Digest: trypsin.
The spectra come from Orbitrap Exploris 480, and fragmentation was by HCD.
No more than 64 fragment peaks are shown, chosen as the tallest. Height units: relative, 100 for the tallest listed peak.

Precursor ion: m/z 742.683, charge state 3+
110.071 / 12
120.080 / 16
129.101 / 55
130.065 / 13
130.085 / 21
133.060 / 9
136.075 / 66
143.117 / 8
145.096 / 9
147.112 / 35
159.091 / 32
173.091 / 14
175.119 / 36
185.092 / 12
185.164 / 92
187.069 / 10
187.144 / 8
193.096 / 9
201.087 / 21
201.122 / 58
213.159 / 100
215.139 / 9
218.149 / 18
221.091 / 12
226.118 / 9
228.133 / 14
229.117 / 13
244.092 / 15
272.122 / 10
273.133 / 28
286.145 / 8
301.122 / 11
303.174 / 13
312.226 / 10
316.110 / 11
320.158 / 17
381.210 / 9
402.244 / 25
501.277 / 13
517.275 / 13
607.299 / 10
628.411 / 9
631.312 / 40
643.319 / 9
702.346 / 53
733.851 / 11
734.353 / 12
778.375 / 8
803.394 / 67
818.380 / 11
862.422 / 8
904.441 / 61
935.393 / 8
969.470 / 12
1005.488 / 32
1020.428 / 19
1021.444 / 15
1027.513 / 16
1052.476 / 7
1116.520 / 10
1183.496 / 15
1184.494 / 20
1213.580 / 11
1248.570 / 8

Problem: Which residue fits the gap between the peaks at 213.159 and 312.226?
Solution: The spacing comes out at 99.067. That corresponds to valine (V), residue mass 99.068.

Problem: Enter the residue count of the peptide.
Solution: The peptide is 20 residues long.

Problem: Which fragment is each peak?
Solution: 175.119 [y1 +R]; 303.174 [y2 +Q]; 402.244 [y3 +V]; 517.275 [y4 +D]; 631.312 [y5 +N]; 702.346 [y6 +A]; 803.394 [y7 +T]; 904.441 [y8 +T]; 1005.488 [y9 +T]; 1248.570 [y11 +DQ]; 213.159 [b2 +VL]; 312.226 [b3 +V]; 778.375 [b7]; 286.145 [y2-NH3]; 1116.520 [y10-NH3]; 185.164 [a2]; 145.096 [internal TA-CO]; 173.091 [internal TA]; 187.069 [internal DA]; 193.096 [internal GY-CO]; 201.087 [internal AE]; 221.091 [internal GY]; 228.133 [internal VQ]; 244.092 [internal DQ]; 316.110 [internal DAE]; 320.158 [internal VGY]; 136.075 [imm Y]

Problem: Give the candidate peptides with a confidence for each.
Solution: VLVGYMDAEDQTTTANDVQR
Estimated probability: 99%

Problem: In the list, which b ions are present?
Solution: b2, b3 and b7.

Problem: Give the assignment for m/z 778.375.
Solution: Ion: b7. m/z: 778.375. Corresponds to the first 7 residues (VLVGYMD), charge 1+.